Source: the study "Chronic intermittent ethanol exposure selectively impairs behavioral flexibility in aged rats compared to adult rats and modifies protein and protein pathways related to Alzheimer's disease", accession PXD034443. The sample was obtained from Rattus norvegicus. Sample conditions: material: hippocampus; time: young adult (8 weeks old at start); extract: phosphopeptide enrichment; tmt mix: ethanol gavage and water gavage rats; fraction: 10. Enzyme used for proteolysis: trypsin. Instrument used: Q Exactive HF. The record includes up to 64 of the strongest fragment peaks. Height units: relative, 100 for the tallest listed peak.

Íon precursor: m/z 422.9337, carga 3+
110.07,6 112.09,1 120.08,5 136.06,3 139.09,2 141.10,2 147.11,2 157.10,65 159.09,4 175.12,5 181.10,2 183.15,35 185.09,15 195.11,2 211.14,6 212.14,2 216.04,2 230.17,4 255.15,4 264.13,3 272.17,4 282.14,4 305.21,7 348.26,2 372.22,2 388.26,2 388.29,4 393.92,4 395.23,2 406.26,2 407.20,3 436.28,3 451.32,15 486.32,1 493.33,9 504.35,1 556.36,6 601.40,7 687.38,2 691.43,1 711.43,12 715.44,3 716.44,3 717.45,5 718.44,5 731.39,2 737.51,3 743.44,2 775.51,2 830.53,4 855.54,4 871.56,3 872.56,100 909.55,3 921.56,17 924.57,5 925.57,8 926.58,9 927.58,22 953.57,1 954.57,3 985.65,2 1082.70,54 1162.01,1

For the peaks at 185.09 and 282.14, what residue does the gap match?
The separation is 97.05, consistent with proline (P) at residue mass 97.05.

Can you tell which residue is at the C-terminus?
The residue is arginine (R).

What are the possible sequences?
SPPIPAK[+304.2071]PR
Confidence: secure

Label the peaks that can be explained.
  112.09 R-NH3 immonium
  157.10 a2+
  175.12 y1+
  183.15 int(PI-CO)
  185.09 b2+
  195.11 int(PP)
  211.14 int(PI)
  255.15 y2-NH3+
  264.13 b3-H2O+
  272.17 y2+
  282.14 b3+
  305.21 whole tag
  388.26 y4++
  393.92 y8+++
  395.23 b4+
  493.33 y6++
  504.35 int(AK[+304.2071])
  601.40 int(PAK[+304.2071])
  775.51 y4+
  855.54 y5-NH3+
  872.56 y5+
  985.65 y6+
  1082.70 y7+